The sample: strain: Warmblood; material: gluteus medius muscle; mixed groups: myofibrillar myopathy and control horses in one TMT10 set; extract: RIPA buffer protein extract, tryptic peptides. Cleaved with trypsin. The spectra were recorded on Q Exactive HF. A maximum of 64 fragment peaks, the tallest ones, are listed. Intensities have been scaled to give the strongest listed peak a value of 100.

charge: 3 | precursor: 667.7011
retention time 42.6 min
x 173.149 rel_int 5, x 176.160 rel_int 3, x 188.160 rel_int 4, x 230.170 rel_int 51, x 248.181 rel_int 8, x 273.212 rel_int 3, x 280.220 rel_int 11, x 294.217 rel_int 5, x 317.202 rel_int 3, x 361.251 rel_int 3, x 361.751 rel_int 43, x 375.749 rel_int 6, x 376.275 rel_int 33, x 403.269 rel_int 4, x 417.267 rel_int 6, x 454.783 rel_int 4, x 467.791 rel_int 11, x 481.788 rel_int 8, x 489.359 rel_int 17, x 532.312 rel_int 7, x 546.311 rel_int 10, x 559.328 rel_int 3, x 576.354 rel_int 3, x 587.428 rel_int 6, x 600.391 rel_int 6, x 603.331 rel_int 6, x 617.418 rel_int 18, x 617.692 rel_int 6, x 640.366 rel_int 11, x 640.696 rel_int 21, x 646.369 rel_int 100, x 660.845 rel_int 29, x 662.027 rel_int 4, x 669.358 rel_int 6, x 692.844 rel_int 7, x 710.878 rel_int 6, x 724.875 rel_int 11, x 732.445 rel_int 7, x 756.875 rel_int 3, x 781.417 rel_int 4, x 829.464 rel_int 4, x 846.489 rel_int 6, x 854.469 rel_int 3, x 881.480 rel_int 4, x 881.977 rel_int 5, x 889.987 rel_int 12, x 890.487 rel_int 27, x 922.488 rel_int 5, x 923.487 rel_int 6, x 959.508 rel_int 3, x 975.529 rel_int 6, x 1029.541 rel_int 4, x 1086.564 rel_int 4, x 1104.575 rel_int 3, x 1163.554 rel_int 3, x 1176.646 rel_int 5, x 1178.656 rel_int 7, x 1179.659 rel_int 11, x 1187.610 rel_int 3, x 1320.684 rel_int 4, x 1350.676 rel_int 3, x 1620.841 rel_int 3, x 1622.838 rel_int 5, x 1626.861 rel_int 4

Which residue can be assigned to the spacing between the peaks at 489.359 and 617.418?
A residue mass of 128.059, that of glutamine (Q), matches the observed gap of 128.059.

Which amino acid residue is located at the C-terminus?
Lysine [K].

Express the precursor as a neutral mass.
2000.081 Da. Working: subtract the proton mass 1.00728 from the m/z, then multiply by 3.

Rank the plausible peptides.
1. [+229.1629]-K[+229.1629]YM[+15.9949]EENDQLK[+229.1629]: 99%

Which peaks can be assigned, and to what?
precursor-CH4SO^3 646.369, whole tag 230.170, y1 376.275, y3 617.418, y2 489.359, y4 732.445, b7^2 692.844, b2^2 375.749, y5 846.489, y3-NH3 600.391, b1 587.428, y6 975.529, b1^2 294.217, b7-CH4SO 1320.684, y7-H2O 1086.564, precursor-NH3^3 662.027, y5-NH3 829.464, y7 1104.575, b8^2 756.875, y8-CH4SO 1187.610, y9-CH4SO 1350.676

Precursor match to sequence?
Theory gives m/z 667.7025; the error is then -2.1 ppm.

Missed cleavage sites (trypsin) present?
Number missed: 1, directly after K1.

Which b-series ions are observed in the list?
b1, b2, b7 and b8.

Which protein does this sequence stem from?
B-cell receptor-associated protein (BCAP31, A0A3Q2HD05), residues 169 to 178.